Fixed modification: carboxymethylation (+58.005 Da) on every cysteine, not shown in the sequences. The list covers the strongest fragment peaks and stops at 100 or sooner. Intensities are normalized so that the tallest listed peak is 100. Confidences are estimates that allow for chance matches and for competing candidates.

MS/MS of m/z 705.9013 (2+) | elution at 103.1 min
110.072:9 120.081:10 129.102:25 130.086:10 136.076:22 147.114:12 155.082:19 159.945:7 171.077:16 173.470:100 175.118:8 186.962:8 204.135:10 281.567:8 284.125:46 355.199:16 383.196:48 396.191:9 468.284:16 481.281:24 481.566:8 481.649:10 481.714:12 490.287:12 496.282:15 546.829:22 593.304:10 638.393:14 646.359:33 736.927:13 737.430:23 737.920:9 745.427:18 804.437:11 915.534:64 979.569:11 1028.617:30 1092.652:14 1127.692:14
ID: PGEVLGLVGTNGIGK (confident, 99%)
Modified residues: none; Theoretical neutral mass: 1409.7878 Da; Explained intensity: 49%; From protein: ATP-binding cassette sub-family E member 1 (ABCE1, P61221); Neutral mass: 1409.788 Da; Residues the ladder does not order: P1-G2, G6-L7, G9-I13
Peak assignments: 147.114: y1, 204.135: y2, 646.359: y7, 745.427: y8, 915.534: y10, 1028.617: y11, 1127.692: y12, 155.082: b2, 284.125: b3, 383.196: b4, 496.282: b5, 129.102: y1-H2O, 130.086: y1-NH3, 355.199: a4, 468.284: a5

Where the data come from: The sample material stems from Homo sapiens. Conditions of this sample: material: immortalized podocytes, streptavidin pulldown; treatment: BioID bait Rac1; genotype: wild type. The protease used was trypsin. Recorded on Orbitrap Fusion.